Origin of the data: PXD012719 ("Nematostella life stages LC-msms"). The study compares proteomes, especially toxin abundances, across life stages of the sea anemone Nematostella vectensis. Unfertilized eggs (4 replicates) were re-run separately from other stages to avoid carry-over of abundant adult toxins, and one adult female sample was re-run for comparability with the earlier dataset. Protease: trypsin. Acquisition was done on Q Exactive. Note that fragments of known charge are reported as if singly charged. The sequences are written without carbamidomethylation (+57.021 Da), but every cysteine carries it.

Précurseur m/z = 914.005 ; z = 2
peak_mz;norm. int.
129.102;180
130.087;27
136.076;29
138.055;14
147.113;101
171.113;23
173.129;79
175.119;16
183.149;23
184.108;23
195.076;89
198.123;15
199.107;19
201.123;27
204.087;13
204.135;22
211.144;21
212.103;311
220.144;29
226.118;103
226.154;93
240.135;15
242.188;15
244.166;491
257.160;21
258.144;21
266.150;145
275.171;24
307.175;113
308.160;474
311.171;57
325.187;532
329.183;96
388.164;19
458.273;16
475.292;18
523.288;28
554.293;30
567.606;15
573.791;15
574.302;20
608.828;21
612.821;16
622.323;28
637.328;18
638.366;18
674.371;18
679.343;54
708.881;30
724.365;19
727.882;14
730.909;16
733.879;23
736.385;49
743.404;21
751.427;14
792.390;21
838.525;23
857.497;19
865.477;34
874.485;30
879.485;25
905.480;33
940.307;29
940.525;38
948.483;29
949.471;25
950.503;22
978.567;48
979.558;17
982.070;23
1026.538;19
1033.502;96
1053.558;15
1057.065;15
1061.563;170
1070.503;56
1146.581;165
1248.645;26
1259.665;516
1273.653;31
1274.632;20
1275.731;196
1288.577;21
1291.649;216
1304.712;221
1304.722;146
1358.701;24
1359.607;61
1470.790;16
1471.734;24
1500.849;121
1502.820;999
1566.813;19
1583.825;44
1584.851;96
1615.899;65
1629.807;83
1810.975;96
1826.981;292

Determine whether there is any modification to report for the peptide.
No, none to report.

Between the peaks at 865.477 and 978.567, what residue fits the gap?
Gap of 113.090 observed, consistent with residue mass 113.084 for leucine or isoleucine (L/I).

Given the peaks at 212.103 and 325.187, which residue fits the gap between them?
The residue mass of leucine or isoleucine (L/I) is 113.084, which matches the gap of 113.084.

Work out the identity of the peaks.
1502.820 y13, 325.187 b3, 244.166 y2, 308.160 b3-NH3, 212.103 b2, 129.102 y1-H2O, 1304.722 y11, 307.175 b3-H2O, 226.118 PQ internal, 147.113 y1, 226.154 y2-H2O, 195.076 b2-NH3, 1615.899 y14, 679.343 b12 2+, 978.567 y8, 865.477 y7, 523.288 b5, 130.087 y1-NH3, 184.108 a2, 171.113 PT-CO internal, 183.149 PL-CO internal, 743.404 y13-NH3 2+, 211.144 PL internal, 199.107 PT internal, 1566.813 b14-NH3, 198.123 PQ-CO internal

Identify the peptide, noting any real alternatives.
NPLPTPQTLHEELIPK, 0.99